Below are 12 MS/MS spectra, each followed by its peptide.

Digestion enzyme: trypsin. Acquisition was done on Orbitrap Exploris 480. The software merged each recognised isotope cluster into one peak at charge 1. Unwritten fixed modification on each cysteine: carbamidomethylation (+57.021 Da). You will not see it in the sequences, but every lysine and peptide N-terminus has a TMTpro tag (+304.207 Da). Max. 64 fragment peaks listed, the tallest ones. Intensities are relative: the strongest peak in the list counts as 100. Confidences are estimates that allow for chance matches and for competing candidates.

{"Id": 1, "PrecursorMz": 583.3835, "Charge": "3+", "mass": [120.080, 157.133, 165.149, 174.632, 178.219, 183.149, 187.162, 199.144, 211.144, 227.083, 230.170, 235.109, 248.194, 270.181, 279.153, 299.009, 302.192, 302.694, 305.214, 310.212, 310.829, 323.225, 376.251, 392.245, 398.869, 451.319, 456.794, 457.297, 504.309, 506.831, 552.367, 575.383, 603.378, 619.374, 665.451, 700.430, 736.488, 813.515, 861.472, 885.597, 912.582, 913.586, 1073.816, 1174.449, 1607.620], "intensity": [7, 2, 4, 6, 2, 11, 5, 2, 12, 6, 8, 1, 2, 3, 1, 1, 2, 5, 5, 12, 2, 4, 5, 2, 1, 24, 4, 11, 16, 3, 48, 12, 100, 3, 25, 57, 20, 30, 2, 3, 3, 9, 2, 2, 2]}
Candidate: AAGVPIVVAITK via the M+1 peak, very high, 99%
Molecular formula: C69[13C]14H145N15[15N]4O20; Cleavages seen: 10 of 11; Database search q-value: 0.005
Peak identities:
603.38,b4
700.43,b5
552.37,y2
813.52,b6
665.45,y3
451.32,y1
736.49,y4
504.31,b3
211.14,int. PI
575.38,a4
310.21,int. VPI
183.15,int. PI-CO
913.59,b7 13C
376.25,b1
305.21,intact tag
912.58,b7
270.18,int. VVA
199.14,int. VV

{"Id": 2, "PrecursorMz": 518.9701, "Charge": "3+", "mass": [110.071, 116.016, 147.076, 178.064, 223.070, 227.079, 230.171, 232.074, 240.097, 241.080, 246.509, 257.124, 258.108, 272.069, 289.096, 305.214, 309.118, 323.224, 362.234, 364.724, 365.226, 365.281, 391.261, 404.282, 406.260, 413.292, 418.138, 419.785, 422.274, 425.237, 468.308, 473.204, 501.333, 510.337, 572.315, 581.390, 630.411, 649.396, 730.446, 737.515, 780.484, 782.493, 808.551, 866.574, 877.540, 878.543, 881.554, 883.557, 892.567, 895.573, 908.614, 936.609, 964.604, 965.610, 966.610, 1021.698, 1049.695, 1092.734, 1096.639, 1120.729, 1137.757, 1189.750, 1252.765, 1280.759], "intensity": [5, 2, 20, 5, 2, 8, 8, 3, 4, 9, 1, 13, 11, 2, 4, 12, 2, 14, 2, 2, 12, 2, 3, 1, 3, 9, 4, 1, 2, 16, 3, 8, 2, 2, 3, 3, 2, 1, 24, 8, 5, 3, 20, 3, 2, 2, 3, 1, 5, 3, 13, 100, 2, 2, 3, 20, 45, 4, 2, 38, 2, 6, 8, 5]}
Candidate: KAQIACQQ, very high, 99%
Molecular formula: C54[13C]14H117N15[15N]4O19S; Cleavages seen: 7 of 7; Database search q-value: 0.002
Peak identities:
936.61,b3
1049.70,b4
1120.73,b5
147.08,y1
808.55,b2
1021.70,a4
908.61,a3
257.12,y2-H2O
305.21,intact tag
258.11,y2-NH3
737.52,b1
1252.77,a6
1280.76,b6
289.10,int. CQ
1092.73,a5
418.14,y3-NH3
232.07,int. AC

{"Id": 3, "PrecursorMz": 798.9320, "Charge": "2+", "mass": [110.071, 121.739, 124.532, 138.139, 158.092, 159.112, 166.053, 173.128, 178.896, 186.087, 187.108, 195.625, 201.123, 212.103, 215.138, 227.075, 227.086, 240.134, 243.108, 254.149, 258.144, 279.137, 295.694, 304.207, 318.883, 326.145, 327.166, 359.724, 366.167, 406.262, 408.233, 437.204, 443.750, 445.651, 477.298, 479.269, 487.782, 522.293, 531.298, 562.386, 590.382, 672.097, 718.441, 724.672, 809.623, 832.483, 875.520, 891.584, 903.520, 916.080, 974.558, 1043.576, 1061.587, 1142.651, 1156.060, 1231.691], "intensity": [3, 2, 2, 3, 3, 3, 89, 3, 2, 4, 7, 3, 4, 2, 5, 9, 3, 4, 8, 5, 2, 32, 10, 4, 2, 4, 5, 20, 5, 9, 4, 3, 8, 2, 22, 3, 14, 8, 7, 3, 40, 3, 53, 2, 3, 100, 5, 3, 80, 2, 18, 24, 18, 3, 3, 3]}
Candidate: TALQNAASVASLM(+15.99), very high, 99%
Molecular formula: C61[13C]7H118N16[15N]2O23S; Cleavages seen: 12 of 12; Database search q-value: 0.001
Peak identities:
832.48,b5
166.05,y1
903.52,b6
718.44,b4
590.38,b3
279.14,y2
1043.58,b8-H2O
477.30,b2
1061.59,b8
974.56,b7
406.26,b1
243.11,int. QN
187.11,int. SV
366.17,y3
215.14,y2-CH4SO
875.52,a6
186.09,int. NA
201.12,int. SL
240.13,int. ASV-H2O
1142.65,b9-H2O
1231.69,b10
173.13,int. SL-CO
159.11,int. SV-CO
437.20,y4
158.09,int. NA-CO
562.39,a3
258.14,int. ASV

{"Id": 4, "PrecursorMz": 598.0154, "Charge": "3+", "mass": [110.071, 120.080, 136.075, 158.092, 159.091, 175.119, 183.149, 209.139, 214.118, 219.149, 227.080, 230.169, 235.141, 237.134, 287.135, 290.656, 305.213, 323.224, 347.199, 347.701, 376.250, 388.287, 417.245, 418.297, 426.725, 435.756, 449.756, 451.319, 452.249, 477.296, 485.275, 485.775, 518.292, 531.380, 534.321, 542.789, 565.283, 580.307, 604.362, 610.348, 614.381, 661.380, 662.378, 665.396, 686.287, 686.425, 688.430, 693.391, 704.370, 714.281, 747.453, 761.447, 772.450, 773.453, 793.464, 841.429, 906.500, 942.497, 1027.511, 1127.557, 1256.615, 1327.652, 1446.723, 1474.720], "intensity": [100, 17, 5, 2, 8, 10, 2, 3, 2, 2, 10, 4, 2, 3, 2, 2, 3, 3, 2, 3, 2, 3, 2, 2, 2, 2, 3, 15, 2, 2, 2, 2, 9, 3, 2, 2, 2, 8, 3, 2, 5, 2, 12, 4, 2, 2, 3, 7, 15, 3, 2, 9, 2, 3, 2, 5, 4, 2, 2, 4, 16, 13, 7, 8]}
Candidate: M(+15.99)QIVNISAYK via the M+1 peak, high, 90%
Molecular formula: C68[13C]14H137N15[15N]4O22S; Cleavages seen: 7 of 9; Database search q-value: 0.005
Peak identities:
451.32,y1
580.31,b2
693.39,b3
614.38,y2
136.08,Y immonium
665.40,a3
906.50,b5
305.21,intact tag
773.45,y4 13C
452.25,b1
772.45,y4

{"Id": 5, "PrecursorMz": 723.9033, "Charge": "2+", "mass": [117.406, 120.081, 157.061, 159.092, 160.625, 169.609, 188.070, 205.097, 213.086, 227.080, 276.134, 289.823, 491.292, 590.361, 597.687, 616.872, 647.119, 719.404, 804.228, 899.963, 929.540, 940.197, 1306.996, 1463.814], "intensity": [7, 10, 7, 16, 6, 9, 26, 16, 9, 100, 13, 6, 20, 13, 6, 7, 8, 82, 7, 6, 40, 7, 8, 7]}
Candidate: WVEPIIEAW, very high, 99%
Molecular formula: C65[13C]7H104N12[15N]2O17; Cleavages seen: 6 of 8; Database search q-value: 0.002
Peak identities:
719.40,b3
929.54,b5
491.29,b1
159.09,W immonium
205.10,y1
590.36,b2
276.13,y2

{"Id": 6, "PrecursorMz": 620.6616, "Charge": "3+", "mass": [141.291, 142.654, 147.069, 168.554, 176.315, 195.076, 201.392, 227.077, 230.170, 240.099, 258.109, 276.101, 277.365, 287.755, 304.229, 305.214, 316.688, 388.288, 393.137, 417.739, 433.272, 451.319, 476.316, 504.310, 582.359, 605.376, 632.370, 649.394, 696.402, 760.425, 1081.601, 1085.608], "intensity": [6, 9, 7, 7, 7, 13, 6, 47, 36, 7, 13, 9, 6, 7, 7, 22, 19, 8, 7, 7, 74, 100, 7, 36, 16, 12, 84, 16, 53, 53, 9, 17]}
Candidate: QAQQM(+15.99)QENMK, high, 90%
Molecular formula: C64[13C]14H132N18[15N]4O25S2; Cleavages seen: 7 of 9; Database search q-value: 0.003
Peak identities:
451.32,y1
632.37,b3
433.27,b1
760.43,b4
696.40,y3
504.31,b2
305.21,intact tag
582.36,y2
258.11,int. QE
276.10,int. QM(+15.99)
476.32,a2
240.10,int. QE-H2O

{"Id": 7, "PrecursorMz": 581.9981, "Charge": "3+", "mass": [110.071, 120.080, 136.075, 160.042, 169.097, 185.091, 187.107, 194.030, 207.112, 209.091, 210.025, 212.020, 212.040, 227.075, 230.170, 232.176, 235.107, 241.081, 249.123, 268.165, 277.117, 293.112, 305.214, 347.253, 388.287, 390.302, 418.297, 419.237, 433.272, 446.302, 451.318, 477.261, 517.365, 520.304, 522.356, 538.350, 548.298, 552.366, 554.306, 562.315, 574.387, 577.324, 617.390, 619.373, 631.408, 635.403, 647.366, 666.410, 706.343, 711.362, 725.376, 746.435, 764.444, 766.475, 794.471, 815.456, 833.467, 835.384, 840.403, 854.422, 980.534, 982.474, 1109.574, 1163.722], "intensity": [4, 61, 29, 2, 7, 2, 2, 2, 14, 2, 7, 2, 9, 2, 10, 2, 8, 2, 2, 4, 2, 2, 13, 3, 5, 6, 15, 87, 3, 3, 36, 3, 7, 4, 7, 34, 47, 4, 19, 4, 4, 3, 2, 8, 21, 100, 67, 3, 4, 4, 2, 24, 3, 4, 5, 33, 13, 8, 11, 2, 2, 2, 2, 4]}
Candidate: N(+0.98)GAVVSFEPSK, very high, 98%
Molecular formula: C66[13C]14H128N14[15N]4O24; Cleavages seen: 9 of 10; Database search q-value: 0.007
Peak identities:
635.40,y3
647.37,b4
120.08,F immonium
548.30,b3
451.32,y1
538.35,y2
815.46,b6-H2O
746.44,b5
207.11,int. SF-CO
833.47,b6
305.21,intact tag
235.11,int. SF
619.37,a4
169.10,int. VS-H2O
520.30,a3
477.26,b2
764.44,y4
185.09,int. PS
277.12,int. FE
1109.57,b8
980.53,b7
249.12,int. FE-CO
617.39,y3-H2O
187.11,int. VS

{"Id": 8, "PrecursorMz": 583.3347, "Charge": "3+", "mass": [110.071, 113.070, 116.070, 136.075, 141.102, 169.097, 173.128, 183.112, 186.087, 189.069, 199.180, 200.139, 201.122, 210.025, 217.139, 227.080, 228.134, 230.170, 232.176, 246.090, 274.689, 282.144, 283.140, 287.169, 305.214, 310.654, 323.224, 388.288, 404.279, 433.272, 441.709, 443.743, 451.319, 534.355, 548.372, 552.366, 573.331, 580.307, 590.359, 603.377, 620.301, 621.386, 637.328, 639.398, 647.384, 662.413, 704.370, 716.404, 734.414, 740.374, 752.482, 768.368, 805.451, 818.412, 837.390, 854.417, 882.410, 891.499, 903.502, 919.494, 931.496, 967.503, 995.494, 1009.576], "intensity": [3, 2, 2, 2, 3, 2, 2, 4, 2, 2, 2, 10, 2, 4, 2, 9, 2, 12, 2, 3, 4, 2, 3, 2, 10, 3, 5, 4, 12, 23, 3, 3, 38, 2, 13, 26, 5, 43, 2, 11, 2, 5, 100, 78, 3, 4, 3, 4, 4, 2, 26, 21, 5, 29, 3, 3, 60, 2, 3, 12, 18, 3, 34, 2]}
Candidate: QM(+15.99)GMNIISTK via the M+1 peak, high, 90%
Molecular formula: C62[13C]14H133N15[15N]4O22S2; Cleavages seen: 9 of 9; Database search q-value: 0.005
Peak identities:
637.33,b3
639.40,y3
882.41,b5
580.31,b2
451.32,y1
995.49,b6
818.41,b5-CH4SO
552.37,y2
752.48,y4
433.27,b1
768.37,b4
931.50,b6-CH4SO
305.21,intact tag
200.14,int. NI-CO
621.39,y3-H2O
573.33,b3-CH4SO
183.11,int. IS-H2O
704.37,b4-CH4SO
967.50,a6
246.09,int. MN
854.42,a5
740.37,a4
534.36,y2-H2O
228.13,int. NI
201.12,int. IS
620.30,b3-NH3
173.13,int. IS-CO
189.07,int. GM

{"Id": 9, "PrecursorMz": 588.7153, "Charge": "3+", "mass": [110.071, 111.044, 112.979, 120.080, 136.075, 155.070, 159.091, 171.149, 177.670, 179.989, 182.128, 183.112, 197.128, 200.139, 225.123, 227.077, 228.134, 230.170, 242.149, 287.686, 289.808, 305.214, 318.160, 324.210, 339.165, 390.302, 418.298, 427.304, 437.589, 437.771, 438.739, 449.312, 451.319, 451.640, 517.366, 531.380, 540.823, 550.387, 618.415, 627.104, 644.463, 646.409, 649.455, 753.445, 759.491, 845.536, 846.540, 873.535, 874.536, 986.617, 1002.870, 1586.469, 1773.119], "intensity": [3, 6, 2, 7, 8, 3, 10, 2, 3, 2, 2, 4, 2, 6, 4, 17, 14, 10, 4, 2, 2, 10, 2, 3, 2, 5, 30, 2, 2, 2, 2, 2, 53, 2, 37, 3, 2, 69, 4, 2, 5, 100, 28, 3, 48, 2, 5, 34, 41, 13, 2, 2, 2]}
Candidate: LVELNLQVVK via the M+1 peak, very high, 99%
Molecular formula: C69[13C]14H145N15[15N]4O21; Cleavages seen: 9 of 9; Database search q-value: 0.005
Peak identities:
646.41,b3
550.39,y2
451.32,y1
759.49,b4
874.54,b5 13C
517.37,b2
873.54,b5
418.30,b1
649.46,y3
228.13,int. LN
986.62,b6
305.21,intact tag
200.14,int. LN-CO
846.54,a5 13C
390.30,a1
618.42,a3
242.15,int. LQ
845.54,a5

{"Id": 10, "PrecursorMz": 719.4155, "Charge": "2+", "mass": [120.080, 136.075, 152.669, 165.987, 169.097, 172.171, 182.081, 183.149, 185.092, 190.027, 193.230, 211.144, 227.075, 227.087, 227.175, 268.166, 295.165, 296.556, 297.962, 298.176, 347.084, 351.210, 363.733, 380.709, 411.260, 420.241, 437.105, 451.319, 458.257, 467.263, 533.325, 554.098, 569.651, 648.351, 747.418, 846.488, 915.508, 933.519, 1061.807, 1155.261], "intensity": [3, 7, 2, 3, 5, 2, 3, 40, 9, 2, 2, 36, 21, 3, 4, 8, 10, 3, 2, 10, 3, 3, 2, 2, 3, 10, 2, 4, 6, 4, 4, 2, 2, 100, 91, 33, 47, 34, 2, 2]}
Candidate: DLDVVSPLLY, very high, 99%
Molecular formula: C61[13C]7H109N11[15N]2O20; Cleavages seen: 8 of 9; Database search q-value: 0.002
Peak identities:
648.35,b3
747.42,b4
915.51,b6-H2O
183.15,int. PL-CO
211.14,int. PL
933.52,b6
846.49,b5
420.24,b1
298.18,int. SPL
295.17,y2
185.09,int. SP
136.08,Y immonium
533.33,b2
227.18,int. LL
411.26,int. SPLL
182.08,y1

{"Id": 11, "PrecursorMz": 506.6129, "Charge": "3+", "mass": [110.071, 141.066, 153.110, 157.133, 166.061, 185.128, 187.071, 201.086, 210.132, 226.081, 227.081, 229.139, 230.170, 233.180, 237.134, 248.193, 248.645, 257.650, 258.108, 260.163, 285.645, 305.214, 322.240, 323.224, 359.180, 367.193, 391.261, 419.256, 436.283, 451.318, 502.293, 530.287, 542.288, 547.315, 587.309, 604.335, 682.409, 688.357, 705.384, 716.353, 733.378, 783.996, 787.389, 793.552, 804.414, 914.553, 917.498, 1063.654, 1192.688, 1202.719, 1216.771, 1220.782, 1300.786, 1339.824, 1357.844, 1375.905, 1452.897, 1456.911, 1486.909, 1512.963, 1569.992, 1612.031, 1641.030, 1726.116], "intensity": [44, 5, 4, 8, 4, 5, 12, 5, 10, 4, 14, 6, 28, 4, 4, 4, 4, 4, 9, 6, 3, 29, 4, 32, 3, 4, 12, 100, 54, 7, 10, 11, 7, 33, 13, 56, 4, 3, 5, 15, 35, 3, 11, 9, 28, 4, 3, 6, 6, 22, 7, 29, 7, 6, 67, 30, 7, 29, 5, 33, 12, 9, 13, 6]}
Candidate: NQGEALVHSTR via the M+2 peak, very high, 98%
Molecular formula: C57[13C]7H107N19[15N]2O21; Cleavages seen: 6 of 10
Peak identities:
419.26,b1
604.34,b3
110.07,H immonium
733.38,b4
547.32,b2
305.21,intact tag
804.41,b5
716.35,b4-NH3
587.31,b3-NH3
391.26,a1
787.39,b5-NH3
530.29,b2-NH3
258.11,int. GEA
705.38,a4
917.50,b6

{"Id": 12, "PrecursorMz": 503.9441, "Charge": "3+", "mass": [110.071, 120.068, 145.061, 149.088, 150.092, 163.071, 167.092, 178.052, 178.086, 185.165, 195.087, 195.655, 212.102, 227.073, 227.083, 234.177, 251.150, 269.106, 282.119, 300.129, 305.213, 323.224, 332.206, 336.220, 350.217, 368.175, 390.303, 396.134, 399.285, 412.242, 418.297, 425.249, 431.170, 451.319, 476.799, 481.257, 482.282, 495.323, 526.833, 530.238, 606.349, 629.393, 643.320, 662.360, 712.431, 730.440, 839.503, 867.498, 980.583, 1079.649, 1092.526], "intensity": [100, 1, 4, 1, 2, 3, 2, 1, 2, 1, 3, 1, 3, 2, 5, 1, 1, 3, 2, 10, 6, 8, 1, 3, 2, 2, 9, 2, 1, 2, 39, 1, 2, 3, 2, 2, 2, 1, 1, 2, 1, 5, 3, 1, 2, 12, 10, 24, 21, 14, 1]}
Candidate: IPNTHLVMHGS, very high, 99%
Molecular formula: C60[13C]7H109N17[15N]2O18S; Cleavages seen: 8 of 10; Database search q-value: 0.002
Peak identities:
110.07,H immonium
418.30,b1
867.50,b5
980.58,b6
1079.65,b7
730.44,b4
839.50,a5
300.13,y3
390.30,a1
305.21,intact tag
629.39,b3
145.06,y2-H2O
163.07,y2
212.10,int. PN
269.11,int. MH
195.09,int. HG
643.32,y6
431.17,y4
481.26,int. HLVM
712.43,b4-H2O
282.12,y3-H2O
350.22,int. HLV
530.24,y5
167.09,int. HG-CO
482.28,b6-NH3²⁺
368.18,int. VMH
425.25,b5-H2O²⁺
662.36,int. PNTHLV
251.15,int. HL
1092.53,y10